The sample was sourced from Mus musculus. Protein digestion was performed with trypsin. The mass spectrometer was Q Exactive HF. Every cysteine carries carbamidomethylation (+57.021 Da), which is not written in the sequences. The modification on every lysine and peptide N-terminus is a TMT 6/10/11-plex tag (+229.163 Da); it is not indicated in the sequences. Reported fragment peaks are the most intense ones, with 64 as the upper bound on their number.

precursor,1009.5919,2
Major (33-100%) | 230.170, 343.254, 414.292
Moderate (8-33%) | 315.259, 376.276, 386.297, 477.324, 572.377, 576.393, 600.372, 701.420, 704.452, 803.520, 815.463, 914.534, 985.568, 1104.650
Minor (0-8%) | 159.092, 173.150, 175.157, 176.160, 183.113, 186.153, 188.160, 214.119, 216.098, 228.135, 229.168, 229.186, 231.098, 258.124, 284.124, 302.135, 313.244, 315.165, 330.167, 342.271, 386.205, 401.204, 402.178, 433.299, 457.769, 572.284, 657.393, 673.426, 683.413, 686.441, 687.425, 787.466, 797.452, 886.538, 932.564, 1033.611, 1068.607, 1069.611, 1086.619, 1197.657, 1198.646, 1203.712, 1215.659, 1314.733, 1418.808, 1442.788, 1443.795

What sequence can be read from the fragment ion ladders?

The precursor m/z of 1009.5919 at charge 2+ translates to a neutral mass of 2017.169 Da.

y series, C-terminal end first, starting from the mass of water plus a proton (19.018):
y1 376.276: +357.258 = K(+229.16)
y2 477.324: +101.048 = T
y3 576.393: +99.069 = V
y4 704.452: +128.059 = Q
y5 803.520: +99.068 = V
y6 932.564: +129.044 = E
y7 1033.611: +101.047 = T
y8 1104.650: +71.039 = A
y9 1203.712: +99.062 = V
y11 1418.808: +215.096 = a gap, perhaps N + T, or Q + S
Subtract the last y ion from the whole peptide (MH+): 599.37 = a gap of unknown composition

In the b series, reading runs from the N-terminus and begins at a proton (1.007):
b1 343.254: +342.247 = L/I with the terminal +229.16
b2 414.292: +71.038 = A
b3 600.372: +186.080 = W
b4 701.420: +101.048 = T
b5 815.463: +114.043 = N
b6 914.534: +99.071 = V
b7 985.568: +71.034 = A
b8 1086.619: +101.051 = T
b9 1215.659: +129.040 = E
b10 1314.733: +99.074 = V
b11 1442.788: +128.055 = Q
From the final b ion to the whole peptide (MH+ minus water): 557.38 = a gap of unknown composition

This spectrum was matched to LAWTNVATEVQVTK, which has a computed mass of 2017.161 Da. Telling L from I takes more than these masses.

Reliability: almost certain, 99%
Interpreted peaks: {"immonium W": 159.092, "internal NV": 214.119, "internal TN": 216.098, "internal VQ": 228.135, "intact tag": 230.170, "internal TE": 231.098, "internal AW": 258.124, "internal ATE-H2O": 284.124, "internal ATE": 302.135, "internal TNV": 315.165, "a1": 315.259, "internal TEV": 330.167, "b1": 343.254, "y1": 376.276, "internal TNVA": 386.205, "a2": 386.297, "internal VATE": 401.204, "internal WTN": 402.178, "b2": 414.292, "y2": 477.324, "a3": 572.377, "y3": 576.393, "b3": 600.372, "a4": 673.426, "b4-H2O": 683.413, "y4-H2O": 686.441, "y4-NH3": 687.425, "b4": 701.420, "y4": 704.452, "a5": 787.466, "b5-H2O": 797.452, "y5": 803.520, "b5": 815.463, "a6": 886.538, "b6": 914.534, "y6": 932.564, "b7": 985.568, "y7": 1033.611, "b8-H2O": 1068.607, "b8-H2O 13C": 1069.611, "b8": 1086.619, "y8": 1104.650, "b9-H2O": 1197.657, "y9": 1203.712, "b9": 1215.659, "b10": 1314.733, "y11": 1418.808, "b11": 1442.788, "b11 13C": 1443.795}